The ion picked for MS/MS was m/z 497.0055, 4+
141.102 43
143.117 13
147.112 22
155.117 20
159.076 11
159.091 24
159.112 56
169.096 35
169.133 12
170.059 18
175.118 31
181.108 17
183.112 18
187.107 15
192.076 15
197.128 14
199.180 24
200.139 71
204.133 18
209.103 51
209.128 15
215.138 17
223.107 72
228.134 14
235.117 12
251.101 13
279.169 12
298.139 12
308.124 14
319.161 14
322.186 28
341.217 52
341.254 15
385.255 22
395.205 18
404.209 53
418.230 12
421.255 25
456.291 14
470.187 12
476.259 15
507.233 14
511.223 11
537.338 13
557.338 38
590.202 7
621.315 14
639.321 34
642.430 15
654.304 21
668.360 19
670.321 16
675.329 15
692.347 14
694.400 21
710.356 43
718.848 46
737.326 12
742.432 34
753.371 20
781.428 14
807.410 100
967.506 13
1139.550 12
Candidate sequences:
1. NLIAHPAEGDWSHTAPLR	99%
Mods: none | Elemental formula: C88H133N27O26 | Theoretical neutral mass: 1983.9915 Da | Cleavages seen: 12 of 17 | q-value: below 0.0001 | Source protein: DNA polymerase delta catalytic subunit (POL3, P15436) | Location: 299-316 | Residues whose order the peaks leave open: N1-L2, A4-H5, A7-E8, G9-D10, P16-L17
Fragment matches: 159.091 -> imm W, 175.118 -> y1+, 200.139 -> a2+, 228.134 -> b2+, 298.139 -> int PAE, 322.186 -> int IAH, 341.217 -> b3+, 385.255 -> y3+, 456.291 -> y4+, 470.187 -> int PAEGD, 557.338 -> y5+, 670.321 -> y12++, 694.400 -> y6+, 718.848 -> y13++, 781.428 -> y7+, 967.506 -> y8+, 1139.550 -> y10+

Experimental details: In terms of species, the sample is from Saccharomyces cerevisiae. Sample conditions: material: whole cell lysate, affinity pulldown eluate; medium: YPD; time: mid-exponential phase. Proteins were digested with trypsin. Note that the instrument was Q Exactive.